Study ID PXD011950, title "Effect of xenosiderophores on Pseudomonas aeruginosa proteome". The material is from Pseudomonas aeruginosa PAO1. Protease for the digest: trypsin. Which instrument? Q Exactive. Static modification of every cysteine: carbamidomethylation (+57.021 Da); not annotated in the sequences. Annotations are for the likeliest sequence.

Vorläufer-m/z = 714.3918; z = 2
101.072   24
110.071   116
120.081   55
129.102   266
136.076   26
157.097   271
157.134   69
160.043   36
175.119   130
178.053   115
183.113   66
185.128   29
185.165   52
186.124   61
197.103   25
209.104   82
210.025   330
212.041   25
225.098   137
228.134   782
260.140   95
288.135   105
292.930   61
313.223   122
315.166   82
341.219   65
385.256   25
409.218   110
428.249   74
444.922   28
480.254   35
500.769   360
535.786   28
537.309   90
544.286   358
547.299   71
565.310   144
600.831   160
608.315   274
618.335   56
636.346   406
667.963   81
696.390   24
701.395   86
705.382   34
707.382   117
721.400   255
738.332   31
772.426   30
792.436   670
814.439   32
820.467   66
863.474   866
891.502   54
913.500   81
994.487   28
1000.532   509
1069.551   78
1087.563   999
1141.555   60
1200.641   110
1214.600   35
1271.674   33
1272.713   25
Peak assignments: 101.072: immonium Q, 110.071: immonium H, 120.081: immonium F, 129.102: a2, 157.097: b2, 157.134: AI-CO internal, 175.119: y1, 185.128: AI internal, 197.103: SH-CO internal, 209.104: HA internal, 225.098: SH internal, 228.134: b3, 313.223: a4, 341.219: b4, 409.218: y3, 428.249: b5, 500.769: y9^2, 544.286: y10^2, 547.299: b6-H2O, 565.310: b6, 600.831: y11^2, 608.315: y5, 618.335: b7-H2O, 636.346: b7, 705.382: precursor-H2O^2, 707.382: b8, 721.400: y6, 792.436: y7, 820.467: b9, 863.474: y8, 891.502: b10, 1000.532: y9, 1069.551: y10-H2O, 1087.563: y10, 1200.641: y11, 1271.674: y12
Possible identities:
- GVAISHAALAQFSR | firm
Modifications: none | Molecular formula: C63H102N20O18 | Calculated mass: 1426.7681 Da | Precursor error: +0.7 ppm | Backbone bonds with an ion: 11 of 13 | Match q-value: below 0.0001 | From protein: PvdJ (pvdJ, Q9I181) | Position in protein: 635-648 | Precursor neutral mass: 1426.769 Da